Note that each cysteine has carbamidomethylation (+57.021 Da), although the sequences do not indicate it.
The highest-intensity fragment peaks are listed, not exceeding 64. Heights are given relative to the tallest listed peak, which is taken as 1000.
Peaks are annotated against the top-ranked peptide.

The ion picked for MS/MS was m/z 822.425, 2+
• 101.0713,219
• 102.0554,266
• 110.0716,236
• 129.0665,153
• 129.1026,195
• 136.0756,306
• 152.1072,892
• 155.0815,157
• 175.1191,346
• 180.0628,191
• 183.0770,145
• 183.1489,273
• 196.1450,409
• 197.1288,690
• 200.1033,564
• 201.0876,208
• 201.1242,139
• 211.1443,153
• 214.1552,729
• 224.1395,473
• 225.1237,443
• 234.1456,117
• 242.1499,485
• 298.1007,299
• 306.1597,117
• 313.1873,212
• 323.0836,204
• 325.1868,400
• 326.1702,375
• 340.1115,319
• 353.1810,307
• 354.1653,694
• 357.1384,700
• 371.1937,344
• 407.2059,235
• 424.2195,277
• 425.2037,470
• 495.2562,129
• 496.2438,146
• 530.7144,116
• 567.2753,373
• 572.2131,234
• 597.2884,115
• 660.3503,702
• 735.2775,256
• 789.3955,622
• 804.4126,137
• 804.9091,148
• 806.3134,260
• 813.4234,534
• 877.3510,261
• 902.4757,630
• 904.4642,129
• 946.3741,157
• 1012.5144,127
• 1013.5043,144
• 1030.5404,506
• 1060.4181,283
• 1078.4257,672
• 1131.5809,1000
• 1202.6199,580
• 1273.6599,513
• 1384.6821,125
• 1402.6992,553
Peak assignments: y9 = 1131.5809, a2 = 214.1552, y5 = 660.3503, b3-17 = 354.1653, y7 = 902.4757, y6 = 789.3955, y10 = 1202.6199, y12 = 1402.6992, parent-18^2+ = 813.4234, y11 = 1273.6599, y8 = 1030.5404, b2 = 242.1499, b2-18 = 224.1395, b4-17 = 425.2037, b2-17 = 225.1237, y1 = 175.1191, b3 = 371.1937, b3-18 = 353.1810, b4-18 = 424.2195, imm(E) = 102.0554, y3 = 407.2059, a1 = 101.0713, int(EA) = 201.0876, b5-17 = 496.2438, int(EA-18) = 183.0770, y8-17 = 1013.5043, b5-18 = 495.2562, y8-18 = 1012.5144, y12-18 = 1384.6821, y2 = 306.1597, b6-17 = 597.2884
Interpretation: QLEAATQLEGK[+68.0262]TMR (prob. 0.99)
PTMs: crotonylation on K11
Formula: C69H118N20O24S
Bond coverage: 11 of 13
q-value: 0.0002
Protein's organism: Escherichia coli
Order not shown by the fragments: Q1-L2, G10-K11

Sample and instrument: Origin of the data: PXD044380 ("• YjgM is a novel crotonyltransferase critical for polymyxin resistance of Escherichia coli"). Species of origin: Escherichia coli. Protease for the digest: trypsin. Instrument: Q Exactive, HCD.